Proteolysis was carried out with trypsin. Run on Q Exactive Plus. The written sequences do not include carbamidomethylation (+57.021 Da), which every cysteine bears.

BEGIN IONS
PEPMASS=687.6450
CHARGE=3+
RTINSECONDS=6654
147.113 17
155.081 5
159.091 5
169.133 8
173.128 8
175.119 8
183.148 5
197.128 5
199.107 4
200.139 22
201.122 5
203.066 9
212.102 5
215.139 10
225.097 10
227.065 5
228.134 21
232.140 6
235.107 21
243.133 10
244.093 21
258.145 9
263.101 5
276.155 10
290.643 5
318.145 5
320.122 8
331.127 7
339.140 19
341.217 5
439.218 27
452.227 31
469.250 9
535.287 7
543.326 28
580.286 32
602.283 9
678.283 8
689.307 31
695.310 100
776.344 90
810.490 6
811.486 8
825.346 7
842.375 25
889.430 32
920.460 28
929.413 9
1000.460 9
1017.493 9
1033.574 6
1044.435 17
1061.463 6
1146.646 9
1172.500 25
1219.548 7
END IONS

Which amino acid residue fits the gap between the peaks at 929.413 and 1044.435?
The gap amounts to 115.022; the matching residue is aspartate (D) at residue mass 115.027.

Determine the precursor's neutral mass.
Mass (neutral) 2059.913 Da, computed as (m/z − 1.00728) × 3.

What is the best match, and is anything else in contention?
HSNLQDFSDQLSSYYEK, 99%

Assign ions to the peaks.
147.113 (y1), 276.155 (y2), 439.218 (y3), 602.283 (y4), 689.307 (y5), 776.344 (y6), 889.430 (y7), 1017.493 (y8), 1219.548 (y10), 225.097 (b2), 339.140 (b3), 452.227 (b4), 580.286 (b5), 290.643 (b5(2+)), 695.310 (b6), 842.375 (b7), 929.413 (b8), 1044.435 (b9), 1172.500 (b10), 258.145 (y2-18), 1000.460 (y8-17), 678.283 (b6-17), 825.346 (b7-17), 173.128 (internal LS-28), 200.139 (internal NL-28), 201.122 (internal LS), 203.066 (internal SD), 228.134 (internal NL), 235.107 (internal FS), 244.093 (internal QD), 263.101 (internal DF), 331.127 (internal SDQ)

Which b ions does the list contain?
b2, b3, b4, b5, b6, b7, b8, b9 and b10.